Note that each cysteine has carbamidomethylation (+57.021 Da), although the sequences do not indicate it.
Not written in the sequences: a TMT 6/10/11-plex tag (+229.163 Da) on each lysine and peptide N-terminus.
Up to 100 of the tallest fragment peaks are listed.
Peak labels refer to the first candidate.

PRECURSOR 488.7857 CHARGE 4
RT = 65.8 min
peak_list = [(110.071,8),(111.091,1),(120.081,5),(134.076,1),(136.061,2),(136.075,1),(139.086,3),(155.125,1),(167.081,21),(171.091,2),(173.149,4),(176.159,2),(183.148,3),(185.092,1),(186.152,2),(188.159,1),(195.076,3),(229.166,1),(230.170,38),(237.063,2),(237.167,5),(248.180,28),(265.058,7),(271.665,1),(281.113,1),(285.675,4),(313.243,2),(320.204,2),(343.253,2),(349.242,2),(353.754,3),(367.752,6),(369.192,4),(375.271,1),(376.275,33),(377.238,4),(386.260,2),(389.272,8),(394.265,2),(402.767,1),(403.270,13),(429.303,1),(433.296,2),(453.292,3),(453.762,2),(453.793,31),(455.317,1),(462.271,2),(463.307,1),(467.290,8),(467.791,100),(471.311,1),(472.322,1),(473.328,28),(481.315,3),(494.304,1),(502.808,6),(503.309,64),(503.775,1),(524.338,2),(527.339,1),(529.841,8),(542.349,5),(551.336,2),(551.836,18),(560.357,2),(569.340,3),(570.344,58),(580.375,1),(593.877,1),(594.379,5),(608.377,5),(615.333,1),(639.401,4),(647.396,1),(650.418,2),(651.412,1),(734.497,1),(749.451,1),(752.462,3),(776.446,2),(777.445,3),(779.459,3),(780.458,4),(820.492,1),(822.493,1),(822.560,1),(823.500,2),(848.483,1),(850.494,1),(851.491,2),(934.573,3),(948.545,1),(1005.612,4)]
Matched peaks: y1 +K at 376.275; y2 +P at 473.328; y2 2+ at 237.167; y4 2+ +PS(ph) at 369.192; b1 +F at 377.238; b2 +K at 734.497; b2 2+ at 367.752; b3 2+ +A at 403.270; b4 +E at 934.573; b4 2+ at 467.791; b5 +A at 1005.612; b5 2+ at 503.309; b6 2+ +P at 551.836; b7 2+ +L at 608.377; y2-H2O at 455.317; y3-H3PO4 at 542.349; y4-H3PO4 at 639.401; y4-H3PO4 2+ at 320.204; b3-H2O 2+ at 394.265; b5-H2O 2+ at 494.304; a1 at 349.242; int. PS(ph)-CO at 237.063; int. PS(ph) at 265.058; int. KA at 429.303; imm F at 120.081; whole tag at 230.170
Best candidate: FKAEAPLPS(ph)PK
Chance of being right: 0.99
Other candidates: n/a
Modified residues: phosphorylation on S9; Chemical formula: C80[13C]12H150N16[15N]3O24P; Calculated monoisotopic mass: 1951.1152 Da; Cleavages seen: 9 of 10; Species: Homo sapiens; Residues the ladder does not order: P8-S9

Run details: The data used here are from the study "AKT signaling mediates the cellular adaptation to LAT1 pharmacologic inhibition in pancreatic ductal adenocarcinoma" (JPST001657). In terms of species, the sample is from Homo sapiens. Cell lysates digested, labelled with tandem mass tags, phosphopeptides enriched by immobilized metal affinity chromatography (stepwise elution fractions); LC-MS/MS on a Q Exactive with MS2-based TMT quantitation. The proteins underwent trypsin digestion. The instrument was Q Exactive.